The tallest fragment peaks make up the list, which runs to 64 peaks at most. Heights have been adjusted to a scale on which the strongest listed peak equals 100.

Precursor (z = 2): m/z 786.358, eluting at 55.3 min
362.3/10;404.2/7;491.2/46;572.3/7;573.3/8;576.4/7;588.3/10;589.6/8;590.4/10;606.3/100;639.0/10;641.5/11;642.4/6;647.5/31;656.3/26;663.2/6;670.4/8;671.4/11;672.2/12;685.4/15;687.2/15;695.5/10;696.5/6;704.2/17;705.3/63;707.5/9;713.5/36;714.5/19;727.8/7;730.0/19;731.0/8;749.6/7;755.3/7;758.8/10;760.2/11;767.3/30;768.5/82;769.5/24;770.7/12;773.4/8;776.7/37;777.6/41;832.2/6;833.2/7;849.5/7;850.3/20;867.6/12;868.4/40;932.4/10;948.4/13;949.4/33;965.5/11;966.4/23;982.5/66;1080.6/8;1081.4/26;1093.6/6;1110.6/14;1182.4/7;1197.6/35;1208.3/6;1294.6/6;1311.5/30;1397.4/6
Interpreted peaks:
ion	m/z
y3 +NDR	404.2
y4 +S	491.2
y5 +D	606.3
y6 +V	705.3
y7 +Y	868.4
y8 +N	982.5
y9 +Q	1110.6
y10 +S	1197.6
y11 +N	1311.5
y11^2	656.3
y12^2 +F	730.0
b5	590.4
b7 +NY	867.6
b8 +V	966.4
b9 +D	1081.4
y5-H2O	588.3
y8-NH3	965.5
y9-NH3	1093.6
y11-NH3	1294.6
b5-H2O	572.3
b5-NH3	573.3
b7-H2O	849.5
b8-H2O	948.4
b6-NH3 or y6-H2O	687.2
b7-NH3 or y7-H2O	850.3
p-H2O^2	777.6
Hits:
#1 IFNSQNYVDSNDR, 99%
Elemental formula: C66H98N20O25
Matched intensity: 54%
Bond coverage: 10 of 12
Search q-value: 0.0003
Neutral mass: 1570.701 Da
Stretches of unproven order: N11-R13

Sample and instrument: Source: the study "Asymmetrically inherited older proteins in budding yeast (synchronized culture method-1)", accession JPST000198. Sample: Saccharomyces cerevisiae. Experimental condition: material: daughter cells; treatment: alpha-factor synchronization; time: one cell cycle after G1 release; fraction: fraction 3. Digestion was done with trypsin. Acquisition instrument: LTQ Orbitrap. Fragments were measured at unit resolution, so match them within 0.5 m/z.